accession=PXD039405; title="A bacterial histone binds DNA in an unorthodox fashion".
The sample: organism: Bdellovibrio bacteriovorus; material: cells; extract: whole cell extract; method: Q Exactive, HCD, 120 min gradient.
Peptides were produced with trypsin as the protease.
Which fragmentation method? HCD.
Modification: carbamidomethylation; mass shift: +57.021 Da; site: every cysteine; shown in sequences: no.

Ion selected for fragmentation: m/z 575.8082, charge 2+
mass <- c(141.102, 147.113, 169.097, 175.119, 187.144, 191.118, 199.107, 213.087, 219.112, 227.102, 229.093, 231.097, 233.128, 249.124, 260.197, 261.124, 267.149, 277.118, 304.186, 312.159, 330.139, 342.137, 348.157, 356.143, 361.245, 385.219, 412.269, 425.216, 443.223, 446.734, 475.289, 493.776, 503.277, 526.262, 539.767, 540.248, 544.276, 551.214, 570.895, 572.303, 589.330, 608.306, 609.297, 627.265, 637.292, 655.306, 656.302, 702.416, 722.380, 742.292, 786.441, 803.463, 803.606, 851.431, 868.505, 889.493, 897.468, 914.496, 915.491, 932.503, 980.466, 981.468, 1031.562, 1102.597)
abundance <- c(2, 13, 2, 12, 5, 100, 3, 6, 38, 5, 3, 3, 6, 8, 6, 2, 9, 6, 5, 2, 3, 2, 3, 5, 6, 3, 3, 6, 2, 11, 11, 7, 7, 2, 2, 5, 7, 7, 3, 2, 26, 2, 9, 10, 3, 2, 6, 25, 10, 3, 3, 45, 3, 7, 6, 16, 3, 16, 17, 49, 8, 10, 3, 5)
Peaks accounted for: 147.113 (y1) | 260.197 (y2) | 361.245 (y3) | 475.289 (y4) | 589.330 (y5) | 702.416 (y6) | 803.463 (y7) | 932.503 (y8) | 219.112 (b2) | 348.157 (b3) | 572.303 (y5-NH3) | 786.441 (y7-NH3) | 914.496 (y8-H2O) | 544.276 (b5-H2O) | 191.118 (a2) | 213.087 (internal ET-H2O) | 229.093 (internal NN) | 231.097 (internal ET) | 249.124 (internal FE-CO) | 277.118 (internal FE) | 330.139 (internal NNT) | 443.223 (internal TLNN)
Putative IDs:
- AFETLNNTIK (secure)
Mods: none
Backbone bonds with an ion: 8 of 9
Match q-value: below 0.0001
Source protein: Protein translocase subunit SecA (secA, Q6MR29)
Location: 791-800
Neutral mass: 1149.602 Da
Order taken from the database: A1-F2